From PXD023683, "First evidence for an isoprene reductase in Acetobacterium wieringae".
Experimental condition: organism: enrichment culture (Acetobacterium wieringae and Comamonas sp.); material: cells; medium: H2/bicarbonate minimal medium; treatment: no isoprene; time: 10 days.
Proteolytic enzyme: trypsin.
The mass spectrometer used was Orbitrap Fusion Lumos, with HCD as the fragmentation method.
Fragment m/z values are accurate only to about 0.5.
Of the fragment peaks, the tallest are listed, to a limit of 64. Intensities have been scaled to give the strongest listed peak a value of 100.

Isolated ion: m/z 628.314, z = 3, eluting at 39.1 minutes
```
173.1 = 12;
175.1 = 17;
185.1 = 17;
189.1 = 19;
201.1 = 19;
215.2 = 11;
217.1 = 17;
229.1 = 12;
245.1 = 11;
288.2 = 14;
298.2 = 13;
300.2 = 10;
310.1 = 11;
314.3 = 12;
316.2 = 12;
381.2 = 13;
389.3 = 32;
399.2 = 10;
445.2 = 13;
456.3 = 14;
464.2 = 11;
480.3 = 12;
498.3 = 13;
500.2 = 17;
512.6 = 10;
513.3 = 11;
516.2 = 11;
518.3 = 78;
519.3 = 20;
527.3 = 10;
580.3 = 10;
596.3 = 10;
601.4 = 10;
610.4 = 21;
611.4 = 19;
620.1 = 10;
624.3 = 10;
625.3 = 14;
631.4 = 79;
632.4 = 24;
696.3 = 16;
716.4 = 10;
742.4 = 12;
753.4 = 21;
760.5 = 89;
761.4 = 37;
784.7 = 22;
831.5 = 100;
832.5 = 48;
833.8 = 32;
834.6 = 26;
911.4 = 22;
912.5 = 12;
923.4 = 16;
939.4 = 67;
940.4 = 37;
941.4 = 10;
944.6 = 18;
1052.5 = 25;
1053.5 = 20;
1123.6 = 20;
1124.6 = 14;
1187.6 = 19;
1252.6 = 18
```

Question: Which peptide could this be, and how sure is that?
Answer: DTVGDHAGWLAEIETIR
Posterior probability: 0.99
Alternative assignments: none found

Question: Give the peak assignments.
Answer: y1 at 175.1 | a2 at 189.1 | b2 at 217.1 | y2 or a3 at 288.2 | b3-H2O at 298.2 | b3 at 316.2 | y3 at 389.3 | y4 at 518.3 | y4 isotope at 519.3 | b6 at 625.3 | y5 at 631.4 | y5 isotope at 632.4 | b7 at 696.3 | b8 at 753.4 | y6 at 760.5 | y6 isotope at 761.4 | y14++ at 784.7 | y7 at 831.5 | y7 isotope at 832.5 | y15++ at 833.8 | b9 at 939.4 | b9 isotope at 940.4 | y8 at 944.6 | b10 at 1052.5 | b10 isotope at 1053.5 | b11 at 1123.6 | b11 isotope at 1124.6 | y10 at 1187.6 | b12 at 1252.6

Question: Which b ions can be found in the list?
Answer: b2, b3, b6, b7, b8, b9, b10, b11 and b12.

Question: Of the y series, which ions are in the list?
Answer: y1, y3, y4, y5, y6, y7, y8, y10, y14 and y15.